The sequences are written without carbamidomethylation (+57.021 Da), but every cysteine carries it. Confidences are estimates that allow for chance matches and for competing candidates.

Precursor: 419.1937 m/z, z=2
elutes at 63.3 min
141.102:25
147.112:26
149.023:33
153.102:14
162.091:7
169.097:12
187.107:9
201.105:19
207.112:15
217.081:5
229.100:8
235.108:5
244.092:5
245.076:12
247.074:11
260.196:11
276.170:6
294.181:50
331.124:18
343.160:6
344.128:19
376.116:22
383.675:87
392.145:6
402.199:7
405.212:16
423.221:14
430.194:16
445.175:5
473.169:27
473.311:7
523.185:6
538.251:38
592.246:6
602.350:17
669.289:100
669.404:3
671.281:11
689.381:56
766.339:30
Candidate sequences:
#1 APMDEFK (0.99)
Modified residues: none
Formula: C37H56N8O12S
Calculated monoisotopic mass: 836.3738 Da
Intensity explained: 68%
Annotated peaks: 669.289: y5, 383.675: y6++, 294.181: y2, 538.251: y4, 766.339: y6, 473.169: internal PMDE, 147.112: y1, 141.102: a2, 376.116: internal MDE, 344.128: internal PMD, 201.105: internal PM-CO, 405.212: y3-H2O, 423.221: y3, 169.097: b2, 245.076: internal DE, 247.074: internal MD, 229.100: internal PM, 392.145: internal DEF, 523.185: internal MDEF, 276.170: y2-H2O, 217.081: internal DE-CO

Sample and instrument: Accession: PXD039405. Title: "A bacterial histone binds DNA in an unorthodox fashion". Sample details: organism: Bdellovibrio bacteriovorus; material: cells; extract: whole cell extract; method: Q Exactive, HCD, 120 min gradient. Digested with trypsin. Fragmentation was carried out by HCD.